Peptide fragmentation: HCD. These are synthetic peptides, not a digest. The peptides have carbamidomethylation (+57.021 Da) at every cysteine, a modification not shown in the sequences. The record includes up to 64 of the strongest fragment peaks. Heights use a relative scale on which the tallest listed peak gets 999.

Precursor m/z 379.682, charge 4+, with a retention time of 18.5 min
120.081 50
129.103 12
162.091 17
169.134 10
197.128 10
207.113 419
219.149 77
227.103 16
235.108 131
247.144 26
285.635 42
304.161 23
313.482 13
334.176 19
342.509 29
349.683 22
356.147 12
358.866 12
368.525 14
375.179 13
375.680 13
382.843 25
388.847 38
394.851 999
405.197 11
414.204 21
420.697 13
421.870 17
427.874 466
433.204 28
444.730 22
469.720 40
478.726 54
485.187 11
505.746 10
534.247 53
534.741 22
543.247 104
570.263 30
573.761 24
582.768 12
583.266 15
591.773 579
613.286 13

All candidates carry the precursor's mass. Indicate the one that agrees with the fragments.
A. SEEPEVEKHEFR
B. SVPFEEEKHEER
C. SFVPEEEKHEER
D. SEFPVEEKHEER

Candidate C.

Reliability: firm
Assignments:
304.161: y_2
433.204: y_3
570.263: y_4
285.635: y_4(2+)
349.683: y_5(2+)
414.204: y_6(2+)
478.726: y_7(2+)
543.247: y_8(2+)
591.773: y_9(2+)
394.851: y_9(3+)
427.874: y_10(3+)
235.108: b_2
334.176: b_3
405.197: y_6-18(2+)
469.720: y_7-18(2+)
582.768: y_9-18(2+)
207.113: a_2
375.179: p-18(4+)
169.134: VP-28 internal
197.128: VP internal
219.149: FV-28 internal
227.103: PE internal
247.144: FV internal
356.147: PEE internal
485.187: PEEE internal
613.286: PEEEK internal
120.081: Imm-F
583.266: y_9-18(2+)+i